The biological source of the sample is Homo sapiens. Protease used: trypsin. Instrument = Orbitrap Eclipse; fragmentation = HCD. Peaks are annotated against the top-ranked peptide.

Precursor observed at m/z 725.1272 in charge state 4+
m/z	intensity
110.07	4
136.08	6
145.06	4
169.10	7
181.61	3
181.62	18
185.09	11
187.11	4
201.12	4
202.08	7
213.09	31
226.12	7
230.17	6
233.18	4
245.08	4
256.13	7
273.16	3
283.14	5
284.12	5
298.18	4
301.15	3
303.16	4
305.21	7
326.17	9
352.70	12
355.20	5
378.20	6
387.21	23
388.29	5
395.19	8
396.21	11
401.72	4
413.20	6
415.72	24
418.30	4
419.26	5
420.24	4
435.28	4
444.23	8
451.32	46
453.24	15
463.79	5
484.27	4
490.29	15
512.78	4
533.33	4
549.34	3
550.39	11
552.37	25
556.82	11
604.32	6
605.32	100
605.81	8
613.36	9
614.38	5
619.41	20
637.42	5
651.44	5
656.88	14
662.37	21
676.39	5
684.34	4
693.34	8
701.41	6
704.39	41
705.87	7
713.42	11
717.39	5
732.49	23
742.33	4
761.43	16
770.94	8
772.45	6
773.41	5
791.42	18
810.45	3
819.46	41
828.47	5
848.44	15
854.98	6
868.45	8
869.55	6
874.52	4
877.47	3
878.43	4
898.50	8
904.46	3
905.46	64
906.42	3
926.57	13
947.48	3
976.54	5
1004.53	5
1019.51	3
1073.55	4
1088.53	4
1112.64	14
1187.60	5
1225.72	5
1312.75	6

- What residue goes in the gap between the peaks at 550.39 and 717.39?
  Here the gap is 167.00, a match for serine (S) with phosphorylation with its residue mass of 167.00.

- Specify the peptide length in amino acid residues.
  Length: 24 residues.

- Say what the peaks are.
  451.32	y1
550.39	y2
717.39	y3
484.27	y5^2
512.78	y6^2
605.81	y8^2
705.87	y10^2
868.45	y13^2
947.48	y15^2
419.26	b2
490.29	b3
605.32	b4
704.39	b5
791.42	b6
848.44	b7
905.46	b8
1004.53	b9
619.41	y3-H3PO4
732.49	y4-H3PO4
869.55	y5-H3PO4
435.28	y5-H3PO4^2
926.57	y6-H3PO4
463.79	y6-H3PO4^2
1112.64	y8-H3PO4
556.82	y8-H3PO4^2
1225.72	y9-H3PO4
613.36	y9-H3PO4^2
1312.75	y10-H3PO4
656.88	y10-H3PO4^2
713.42	y11-H3PO4^2
770.94	y12-H3PO4^2
819.46	y13-H3PO4^2
854.98	y14-H3PO4^2
898.50	y15-H3PO4^2
976.54	y17-H3PO4^2
773.41	b6-H2O
1073.55	b10-H2O
676.39	a5
877.47	a8
145.06	int SG
169.10	int AP
185.09	int PD-CO
187.11	int VS
201.12	int IS
202.08	int SGG
213.09	int PD
256.13	int SAP
284.12	int APD
301.15	int VSGG
326.17	int PDI
355.20	int VSAP
413.20	int PDIS
110.07	imm. H
305.21	cleaved tag

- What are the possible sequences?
  [+304.2071]-GGADVSGGVSAPDISLGEGHLS[+79.9663]VK[+304.2071]
Certainty: 99%